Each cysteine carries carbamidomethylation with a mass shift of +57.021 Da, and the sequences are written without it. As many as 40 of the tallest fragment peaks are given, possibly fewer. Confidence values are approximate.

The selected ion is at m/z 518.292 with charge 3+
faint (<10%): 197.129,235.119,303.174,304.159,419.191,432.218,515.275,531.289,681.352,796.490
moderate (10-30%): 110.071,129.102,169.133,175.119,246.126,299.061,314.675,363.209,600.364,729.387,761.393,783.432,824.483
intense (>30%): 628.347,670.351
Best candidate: MRLNLPVTPVEQR (confidence 0.99)
Calculated monoisotopic mass: 1551.8555 Da
Explained intensity: 60%
Bonds covered: 8 of 12
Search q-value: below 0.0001
Protein match: Aerotaxis receptor (PP_2257, Q88KN3)
Precursor neutral mass: 1551.854 Da
Order not shown by the fragments: M1-N4, L5-P6
Peak labels: 169.133 = PV-CO internal | 175.119 = y1 | 197.129 = PV internal | 303.174 = y2 | 314.675 = y5++ | 363.209 = b6++ | 432.218 = y3 | 515.275 = b4 | 531.289 = y4 | 628.347 = y5 | 729.387 = y6 | 796.490 = a7 | 824.483 = b7

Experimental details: organism=Pseudomonas putida KT2440. The enzyme used for digestion was trypsin. What were the spectra measured on? LTQ Orbitrap XL.